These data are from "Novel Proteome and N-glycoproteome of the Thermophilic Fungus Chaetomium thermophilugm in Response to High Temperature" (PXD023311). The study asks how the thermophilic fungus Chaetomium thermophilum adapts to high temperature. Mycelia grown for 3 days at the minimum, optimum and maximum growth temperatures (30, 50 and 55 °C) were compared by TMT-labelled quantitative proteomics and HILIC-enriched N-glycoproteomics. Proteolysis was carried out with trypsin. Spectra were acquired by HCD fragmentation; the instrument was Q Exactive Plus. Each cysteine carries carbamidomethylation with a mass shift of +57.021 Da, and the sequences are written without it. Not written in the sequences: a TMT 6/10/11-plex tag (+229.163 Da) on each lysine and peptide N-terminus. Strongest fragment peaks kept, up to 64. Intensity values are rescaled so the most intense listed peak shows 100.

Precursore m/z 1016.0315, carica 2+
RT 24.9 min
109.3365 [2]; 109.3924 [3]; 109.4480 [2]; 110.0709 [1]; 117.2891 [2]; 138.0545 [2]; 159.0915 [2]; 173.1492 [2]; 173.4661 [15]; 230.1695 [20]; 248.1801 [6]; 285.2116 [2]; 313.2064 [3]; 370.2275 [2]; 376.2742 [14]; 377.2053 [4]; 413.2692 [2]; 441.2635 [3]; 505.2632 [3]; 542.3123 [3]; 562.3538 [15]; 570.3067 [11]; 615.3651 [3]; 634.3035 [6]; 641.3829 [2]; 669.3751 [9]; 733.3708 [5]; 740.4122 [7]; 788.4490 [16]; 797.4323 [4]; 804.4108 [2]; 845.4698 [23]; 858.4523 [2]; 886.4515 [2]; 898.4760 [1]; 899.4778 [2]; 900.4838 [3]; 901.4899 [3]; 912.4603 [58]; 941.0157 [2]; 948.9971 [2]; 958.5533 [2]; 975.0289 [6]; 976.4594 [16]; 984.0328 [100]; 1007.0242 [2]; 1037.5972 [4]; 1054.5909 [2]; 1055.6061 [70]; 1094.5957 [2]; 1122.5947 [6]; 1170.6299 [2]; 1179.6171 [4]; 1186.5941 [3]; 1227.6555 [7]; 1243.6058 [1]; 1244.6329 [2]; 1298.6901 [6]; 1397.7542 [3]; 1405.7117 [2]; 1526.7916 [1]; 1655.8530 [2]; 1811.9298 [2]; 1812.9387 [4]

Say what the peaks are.
* 376.27 = y1 +K
* 562.35 = y2 +W
* 788.45 = y4 +PE
* 845.47 = y5 +G
* 958.55 = y6 +L
* 1055.61 = y7 +P
* 1170.63 = y8 +D
* 1227.66 = y9 +G
* 1298.69 = y10 +A
* 1397.75 = y11 +V
* 1526.79 = y12 +E
* 377.21 = b1 +M(ox)
* 505.26 = b3 +GA
* 634.30 = b4 +E
* 733.37 = b5 +V
* 804.41 = b6 +A
* 976.46 = b8 +GD
* 1186.59 = b10 +PL
* 1243.61 = b11 +G
* 1037.60 = y7-H2O
* 370.23 = b2-CH4SO
* 441.26 = b3-CH4SO
* 570.31 = b4-CH4SO
* 669.38 = b5-CH4SO
* 740.41 = b6-CH4SO
* 797.43 = b7-CH4SO
* 912.46 = b8-CH4SO
* 1122.59 = b10-CH4SO
* 1179.62 = b11-CH4SO
* 1405.71 = b13-CH4SO
* 984.03 = p-CH4SO++
* 1007.02 = p-H2O++
* 159.09 = imm(W)
* 230.17 = tag ion

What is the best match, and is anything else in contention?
{"M(ox)GAEVAGDPLGPEWK": 0.99}

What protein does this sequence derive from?
40S ribosomal protein S6 (CTHT_0005340, G0RY43, Chaetomium thermophilum), residues 32 to 46.

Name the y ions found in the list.
y1, y2, y4, y5, y6, y7, y8, y9, y10, y11 and y12.